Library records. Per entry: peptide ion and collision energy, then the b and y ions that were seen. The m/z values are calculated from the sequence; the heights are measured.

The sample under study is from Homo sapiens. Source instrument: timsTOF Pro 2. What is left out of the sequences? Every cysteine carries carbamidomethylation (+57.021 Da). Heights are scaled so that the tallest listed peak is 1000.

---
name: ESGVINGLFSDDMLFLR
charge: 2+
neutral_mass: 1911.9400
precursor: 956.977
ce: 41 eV
x: [274.103,288.203,373.172,435.271,486.256,548.355,600.299,657.320,679.396,770.404,909.450,996.482,1143.550,1256.634,1313.656,1427.699,1540.783]
intensity: [539,676,431,441,657,716,88,1000,549,471,245,373,676,579,422,392,235]
label: ["b3","y2","b4","y3","b5","y4","b6","b7","y5","b8","y7","y8","y9","y10","y11","y12","y13"]

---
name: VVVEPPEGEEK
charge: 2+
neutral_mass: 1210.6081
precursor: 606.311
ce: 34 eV
x: [276.155,298.213,462.219,591.262,688.315,785.368,914.410,1013.479,1112.547]
intensity: [781,388,242,264,259,1000,320,371,466]
label: ["y2","b3","y4","y5","y6","y7","y8","y9","y10"]

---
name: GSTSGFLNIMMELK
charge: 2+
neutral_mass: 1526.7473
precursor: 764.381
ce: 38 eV
x: [260.197,390.162,520.280,537.230,651.320,764.357,764.404,877.441,878.447,1138.600,1195.621,1282.653]
intensity: [384,1000,395,337,582,256,256,209,349,546,546,326]
label: ["y2","b5","y4","b6","y5","b8","y6","b9","y7","y9","y10","y11"]

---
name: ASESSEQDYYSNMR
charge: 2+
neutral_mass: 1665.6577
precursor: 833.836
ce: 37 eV
x: [462.183,507.234,670.298,834.311,948.388,1076.447,1160.438]
intensity: [1000,398,592,745,521,500,255]
label: ["b5","y4","y5","b8","y7","y8","b10"]

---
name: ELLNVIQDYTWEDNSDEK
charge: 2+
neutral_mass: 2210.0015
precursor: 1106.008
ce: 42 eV
x: [276.155,391.182,470.261,569.329,592.257,682.413,707.284,810.472,836.327,925.499,1022.406,1123.454,1189.610,1286.517,1401.544,1529.603,1642.687]
intensity: [917,629,1000,608,495,464,93,660,516,969,649,268,557,619,485,258,361]
label: ["y2","y3","b4","b5","y5","b6","y6","b7","y7","b8","y8","y9","b10","y10","y11","y12","y13"]

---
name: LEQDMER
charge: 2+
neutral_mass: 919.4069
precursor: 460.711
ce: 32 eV
x: [435.202,486.219,550.229,617.260,678.288,807.330]
intensity: [896,655,598,667,1000,506]
label: ["y3","b4","y4","b5","y5","y6"]

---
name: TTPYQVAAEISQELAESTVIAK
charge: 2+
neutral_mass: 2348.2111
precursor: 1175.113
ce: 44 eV
x: [531.350,690.346,761.383,818.462,832.420,1074.547,1188.647,1275.679,1388.763]
intensity: [1000,378,589,511,833,522,100,100,256]
label: ["y5","b6","b7","y8","b8","b10","y11","y12","y13"]

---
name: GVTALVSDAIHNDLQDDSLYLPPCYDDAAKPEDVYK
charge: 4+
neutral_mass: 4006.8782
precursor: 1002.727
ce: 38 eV
x: [258.145,329.182,409.245,442.266,541.334,628.366,707.330,767.897,814.430,825.410,835.872,882.924,884.398,926.440,940.940,982.982,1020.536,1022.472,1064.513,1079.014,1121.055,1122.530,1237.557,1293.643,1406.727,1670.737]
intensity: [871,667,824,435,750,83,361,907,407,611,657,500,1000,426,306,648,407,417,926,269,426,528,343,639,111,278]
label: ["b3","b4","y3","b5","b6","b7","y12 2+","b15 2+","b9","b16 2+","y14 2+","b17 2+","y15 2+","b18 2+","y16 2+","b19 2+","y9","y17 2+","b20 2+","y18 2+","b21 2+","y19 2+","y21 2+","b13","b14","y14"]

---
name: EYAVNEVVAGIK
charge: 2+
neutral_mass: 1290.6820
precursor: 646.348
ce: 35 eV
x: [260.197,293.113,317.218,364.150,388.255,463.219,487.324,577.262,586.392,706.304,715.435,805.373,829.478,904.441,928.546,999.583,1162.647]
intensity: [131,143,246,399,437,272,439,205,160,131,253,50,1000,131,353,270,57]
label: ["y2","b2","y3","b3","y4","b4","y5","b5","y6","b6","y7","b7","y8","b8","y9","y10","y11"]

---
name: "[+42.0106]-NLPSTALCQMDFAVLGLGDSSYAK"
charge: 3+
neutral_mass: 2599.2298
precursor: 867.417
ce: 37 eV
x: [555.277,555.295,626.314,670.304,739.398,840.410,897.431,931.427,1117.527,1222.595]
intensity: [1000,452,89,258,678,468,81,339,484,532]
label: ["y5","y11 2+","b6","y6","b7","y8","y9","y17 2+","y21 2+","y23 2+"]